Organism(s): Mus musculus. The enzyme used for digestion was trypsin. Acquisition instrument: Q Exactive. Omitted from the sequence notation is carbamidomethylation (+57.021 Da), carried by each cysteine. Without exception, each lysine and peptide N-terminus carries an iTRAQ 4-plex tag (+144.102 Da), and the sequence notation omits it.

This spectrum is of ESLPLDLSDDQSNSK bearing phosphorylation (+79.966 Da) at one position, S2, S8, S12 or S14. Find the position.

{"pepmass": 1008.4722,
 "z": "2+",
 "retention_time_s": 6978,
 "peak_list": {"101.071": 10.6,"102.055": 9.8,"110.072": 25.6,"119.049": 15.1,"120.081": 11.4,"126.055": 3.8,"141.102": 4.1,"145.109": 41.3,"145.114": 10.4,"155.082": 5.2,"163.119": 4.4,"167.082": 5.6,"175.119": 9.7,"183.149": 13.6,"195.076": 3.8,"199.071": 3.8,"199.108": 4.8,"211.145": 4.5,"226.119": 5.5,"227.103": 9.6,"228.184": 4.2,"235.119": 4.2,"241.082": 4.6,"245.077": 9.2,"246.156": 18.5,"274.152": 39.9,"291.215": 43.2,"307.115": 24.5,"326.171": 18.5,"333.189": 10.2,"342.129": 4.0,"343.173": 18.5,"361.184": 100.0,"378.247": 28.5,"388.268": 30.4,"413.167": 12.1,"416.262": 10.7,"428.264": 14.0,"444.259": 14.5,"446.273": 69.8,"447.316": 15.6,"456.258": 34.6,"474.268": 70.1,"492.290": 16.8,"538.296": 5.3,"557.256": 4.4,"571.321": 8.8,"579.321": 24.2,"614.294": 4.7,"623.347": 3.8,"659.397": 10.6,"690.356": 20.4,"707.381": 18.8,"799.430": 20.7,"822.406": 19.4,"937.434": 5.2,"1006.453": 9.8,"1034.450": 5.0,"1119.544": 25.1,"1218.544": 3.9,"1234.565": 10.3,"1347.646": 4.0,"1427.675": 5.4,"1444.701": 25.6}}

The modified site is S8, giving ESLPLDLS[Phospho]DDQSNSK. y4 at 579.321, y5 at 707.381 and y6 at 822.406: consistent with S8, not with S12. S8, not S2, is consistent with b2 at 361.184, b3 at 474.268 and b6 at 799.430. The fragment evidence, y2 at 378.247, y4 at 579.321 and y6 at 822.406, agrees with S8 but not with S14.

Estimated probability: 0.99
Assigned peaks:
| m/z | ion |
|---|---|
| 361.184 | b2 |
| 474.268 | b3 |
| 446.273 | a3 |
| 291.215 | y1 |
| 145.109 | whole tag |
| 274.152 | b1 |
| 456.258 | b3-H2O |
| 378.247 | y2 |
| 1444.701 | y12-H3PO4 |
| 1119.544 | y9-H3PO4 |
| 579.321 | y4 |
| 799.430 | b6 |
| 690.356 | y5-NH3 |
| 822.406 | y6 |
| 707.381 | y5 |
| 326.171 | int(PLD) |
| 246.156 | a1 |
| 343.173 | b2-H2O |
| 492.290 | y3 |
| 183.149 | int(LP-CO) |
| 101.071 | immonium Q |
| 1234.565 | y10-H3PO4 |
| 333.189 | a2 |
| 102.055 | immonium E |
| 1006.453 | y8-H3PO4 |
| 571.321 | b4 |
| 937.434 | y7 |
| 211.145 | int(LP) |
| 1347.646 | y11-H3PO4 |